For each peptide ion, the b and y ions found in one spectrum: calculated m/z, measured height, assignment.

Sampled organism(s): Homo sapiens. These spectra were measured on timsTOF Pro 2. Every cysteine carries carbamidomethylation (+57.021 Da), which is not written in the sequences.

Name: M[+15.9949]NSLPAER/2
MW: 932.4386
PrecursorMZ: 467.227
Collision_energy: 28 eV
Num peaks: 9
262.086 394 b2+
304.162 872 y2+
349.118 676 b3+
375.199 352 y3+
472.251 703 y4+
585.336 408 y5+
630.292 394 b6+
672.367 520 y6+
786.410 999 y7+

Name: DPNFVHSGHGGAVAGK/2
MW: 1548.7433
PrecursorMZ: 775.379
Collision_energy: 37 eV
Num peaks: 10
204.134 630 y2+
275.171 847 y3+
327.130 869 b3+
474.198 239 b4+
559.320 217 y7+
573.267 739 b5+
696.379 521 y8+
710.326 999 b6+
797.358 434 b7+
977.491 456 y11+

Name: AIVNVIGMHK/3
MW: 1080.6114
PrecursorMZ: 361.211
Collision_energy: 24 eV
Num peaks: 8
284.172 678 y2+
284.197 999 b3+
472.234 642 y4+
497.308 856 b5+
585.318 839 y5+
684.386 535 y6+
798.429 214 y7+
798.454 910 b8+

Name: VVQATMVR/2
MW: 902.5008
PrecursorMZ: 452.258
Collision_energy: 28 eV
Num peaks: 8
274.187 326 y2+
327.203 226 b3+
398.240 132 b4+
405.228 292 y3+
506.276 287 y4+
577.313 999 y5+
705.371 734 y6+
804.440 248 y7+

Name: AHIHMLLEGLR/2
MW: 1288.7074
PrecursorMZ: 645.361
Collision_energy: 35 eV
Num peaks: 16
209.103 650 b2+
288.203 457 y2+
322.187 686 b3+
345.224 349 y3+
459.246 999 b4+
474.267 505 y4+
587.351 433 y5+
590.287 325 b5+
700.435 770 y6+
703.371 325 b6+
816.455 277 b7+
831.476 999 y7+
945.497 493 b8+
968.535 541 y8+
1081.619 265 y9+
1115.603 457 b10+

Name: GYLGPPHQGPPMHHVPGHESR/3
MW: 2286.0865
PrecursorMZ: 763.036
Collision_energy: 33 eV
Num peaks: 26
262.151 438 y2+
391.194 359 y3+
391.198 550 b4+
391.201 460 y7++
459.731 819 y8++
488.250 292 b5+
528.253 808 y4+
528.260 763 y9++
682.327 887 y6+
685.327 550 b13++
690.833 573 y12++
719.344 606 y13++
753.857 292 b14++
781.395 123 y7+
783.373 707 y14++
803.391 999 b15++
850.421 236 b8+
851.903 584 y15++
900.429 247 y16++
918.454 281 y8+
948.955 550 y17++
948.957 382 b18++
977.466 651 y18++
1013.479 112 b19++
1034.008 112 y19++
1055.513 427 y9+